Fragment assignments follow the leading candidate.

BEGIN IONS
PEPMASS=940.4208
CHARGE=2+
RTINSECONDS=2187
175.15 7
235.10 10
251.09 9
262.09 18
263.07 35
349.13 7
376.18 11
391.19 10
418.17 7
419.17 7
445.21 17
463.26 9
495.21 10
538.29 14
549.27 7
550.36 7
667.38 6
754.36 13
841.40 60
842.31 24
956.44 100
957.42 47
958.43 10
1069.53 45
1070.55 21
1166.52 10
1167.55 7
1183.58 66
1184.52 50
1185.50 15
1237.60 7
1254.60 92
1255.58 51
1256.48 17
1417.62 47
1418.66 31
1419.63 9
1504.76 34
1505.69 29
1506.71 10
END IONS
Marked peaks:
m/z 956.44: y8
m/z 1254.60: y11
m/z 1183.58: y10
m/z 841.40: y7
m/z 1255.58: y11 isotope
m/z 1184.52: y10 isotope
m/z 1417.62: y12
m/z 957.42: y8 isotope
m/z 1069.53: y9
m/z 263.07: b2
m/z 1504.76: y13
m/z 1418.66: y12 isotope
m/z 1505.69: y13 isotope
m/z 842.31: y7 isotope
m/z 1070.55: y9 isotope
m/z 262.09: y2
m/z 445.21: b4-H2O
m/z 538.29: y4
m/z 754.36: y6
m/z 376.18: b3
m/z 235.10: a2
m/z 391.19: y3
m/z 1166.52: y10-NH3
m/z 463.26: b4
m/z 1237.60: y11-NH3
m/z 175.15: y1
m/z 1167.55: y10-NH3 isotope
m/z 667.38: y5
Best match: FDLSYANIDSSEFESR
P(correct): 99%
Modifications: none
Theoretical neutral mass: 1878.8272 Da
Intensity explained: 89%
Bonds covered: 14 of 15
Residues whose order the peaks leave open: F1-D2

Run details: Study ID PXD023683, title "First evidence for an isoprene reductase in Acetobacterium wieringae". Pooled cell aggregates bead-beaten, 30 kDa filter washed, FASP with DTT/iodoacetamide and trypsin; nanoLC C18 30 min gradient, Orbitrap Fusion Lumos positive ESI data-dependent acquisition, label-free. Sample details: organism: enrichment culture (Acetobacterium wieringae and Comamonas sp.); material: cells; medium: H2/bicarbonate minimal medium; treatment: no isoprene; time: 10 days. The protein sample was treated with trypsin for digestion. Acquired on Orbitrap Fusion Lumos with HCD. MS2 resolution: low (0.5 m/z tolerance).